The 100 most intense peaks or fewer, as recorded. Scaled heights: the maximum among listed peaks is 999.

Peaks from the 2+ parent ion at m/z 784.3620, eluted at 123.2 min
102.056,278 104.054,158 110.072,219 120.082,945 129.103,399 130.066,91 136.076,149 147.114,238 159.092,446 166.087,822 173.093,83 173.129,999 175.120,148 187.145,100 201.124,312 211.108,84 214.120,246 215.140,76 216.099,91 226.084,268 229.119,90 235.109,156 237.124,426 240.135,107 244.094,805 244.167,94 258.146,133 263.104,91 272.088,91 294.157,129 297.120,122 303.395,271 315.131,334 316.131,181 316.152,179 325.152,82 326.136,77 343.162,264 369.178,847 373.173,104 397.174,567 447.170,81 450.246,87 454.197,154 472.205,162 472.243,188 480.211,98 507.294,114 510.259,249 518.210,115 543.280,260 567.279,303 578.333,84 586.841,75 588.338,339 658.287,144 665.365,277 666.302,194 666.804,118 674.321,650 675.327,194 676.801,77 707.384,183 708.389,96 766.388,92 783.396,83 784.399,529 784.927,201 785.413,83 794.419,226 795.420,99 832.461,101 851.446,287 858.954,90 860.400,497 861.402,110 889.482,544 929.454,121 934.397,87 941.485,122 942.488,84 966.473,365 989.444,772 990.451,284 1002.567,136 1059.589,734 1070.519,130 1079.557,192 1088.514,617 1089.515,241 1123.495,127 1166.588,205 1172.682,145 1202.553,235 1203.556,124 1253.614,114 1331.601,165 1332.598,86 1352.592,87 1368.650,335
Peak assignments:
ion	m/z
immonium F	120.08
y1	166.09
b8	989.44
b6	674.32
b9	1088.51
b7	860.40
immonium W	159.09
y2	237.12
internal NEA	315.13
b8 isotope	990.45
immonium E	102.06
internal EVN	343.16
b5	543.28
b9 isotope	1089.52
b10	1202.55
b11^2	666.30
b6 isotope	675.33
b4	472.24
b11	1331.60
internal EVNE	472.21
immonium M	104.05
b2	258.15
b10 isotope	1203.56
internal NEA-H2O	297.12
b11^2 isotope	666.80
internal AMWE	518.21
b7 isotope	861.40
b2-H2O	240.14
b3	373.17
y4	480.21
b11 isotope	1332.60
internal EVN-H2O	325.15
internal MWE	447.17
Possible sequences:
1. KEDVAMWEVNEAF | secure
PTMs: none
Precursor error: +4.5 ppm
Explained intensity: 39%
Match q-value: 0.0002
From protein: Acetyl-CoA acetyltransferase 1, isoform A (Acat1, Q9W3N9)
Peptide ends: one end was not made by the enzyme
Stretches of unproven order: K1-E2

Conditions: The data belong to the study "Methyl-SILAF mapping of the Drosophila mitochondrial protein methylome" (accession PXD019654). Derived from Drosophila melanogaster. The study maps mitochondrial protein methylation in Drosophila larvae using stable isotope labelling of amino acids in flies (methyl-SILAF) on holidic food. These runs appear to test whether folate species contribute methyl groups to proteins: larvae were fed heavy-labelled serine and total lysates were compared with a background run. Digest: trypsin. Fragmentation: HCD.